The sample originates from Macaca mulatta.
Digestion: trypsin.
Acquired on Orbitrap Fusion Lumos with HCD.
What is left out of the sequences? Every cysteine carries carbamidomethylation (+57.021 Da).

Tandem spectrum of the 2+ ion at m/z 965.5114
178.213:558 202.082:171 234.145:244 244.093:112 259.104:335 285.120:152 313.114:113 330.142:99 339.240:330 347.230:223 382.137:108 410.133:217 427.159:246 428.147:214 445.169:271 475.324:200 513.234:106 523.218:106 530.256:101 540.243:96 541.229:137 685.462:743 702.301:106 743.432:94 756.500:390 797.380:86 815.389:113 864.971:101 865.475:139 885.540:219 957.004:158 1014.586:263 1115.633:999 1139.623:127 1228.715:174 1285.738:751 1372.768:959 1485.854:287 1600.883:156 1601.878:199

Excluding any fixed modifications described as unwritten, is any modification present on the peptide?
Modifications to report: none.

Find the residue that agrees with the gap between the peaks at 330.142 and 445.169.
Difference 115.027, in line with aspartate (D) (residue mass 115.027).

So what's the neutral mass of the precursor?
Neutral mass = 2 × (m/z − 1.00728) = 1929.008 Da.

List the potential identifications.
SNGADLSGITEEAPLKLSK (99%)

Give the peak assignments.
y2 at 234.145 | y3 at 347.230 | y4 at 475.324 | y6 at 685.462 | y7 at 756.500 | y8 at 885.540 | y9 at 1014.586 | y10 at 1115.633 | y11 at 1228.715 | y12 at 1285.738 | y13 at 1372.768 | y14 at 1485.854 | y14^2 at 743.432 | y15 at 1600.883 | y17^2 at 864.971 | b2 at 202.082 | b3 at 259.104 | b4 at 330.142 | b5 at 445.169 | b8 at 702.301 | b9 at 815.389 | b4-17 at 313.114 | b5-18 at 427.159 | b5-17 at 428.147 | b6-18 at 540.243 | b6-17 at 541.229 | b9-18 at 797.380 | parent-17^2 at 957.004 | int GAD at 244.093 | int PLK at 339.240 | y17^2 iso1 at 865.475 | y15 iso1 at 1601.878

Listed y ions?
y2, y3, y4, y6, y7, y8, y9, y10, y11, y12, y13, y14, y15 and y17.

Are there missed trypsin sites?
It contains 1, located after K16.

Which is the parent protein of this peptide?
Alpha-1-antitrypsin (SERPINA1, F6U0C8), residues 377 to 395 (shared; other genes: 1).